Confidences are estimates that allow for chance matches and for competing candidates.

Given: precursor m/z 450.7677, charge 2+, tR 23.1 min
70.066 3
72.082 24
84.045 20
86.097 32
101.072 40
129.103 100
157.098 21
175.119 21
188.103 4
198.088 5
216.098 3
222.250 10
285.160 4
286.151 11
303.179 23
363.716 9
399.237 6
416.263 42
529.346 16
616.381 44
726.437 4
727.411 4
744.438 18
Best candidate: GVQSLLQR 50%; else GVQSILQR 50%
I/L variants: identical fragment masses.
Precursor neutral mass: 899.521 Da
Matched peaks (top candidate):
  175.119 y1
  303.179 y2
  416.263 y3
  529.346 y4
  616.381 y5
  744.438 y6
  157.098 b2
  285.160 b3
  286.151 y2-NH3
  399.237 y3-NH3
  727.411 y6-NH3
  363.716 y6-H2O^2
  129.103 a2
  188.103 int QS-CO
  198.088 int QS-H2O
  216.098 int QS
  72.082 imm. V
  84.045 imm. Q-NH3
  86.097 imm. L/I
  101.072 imm. Q

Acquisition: Proteolysis: trypsin. MS2 fragmentation method: HCD.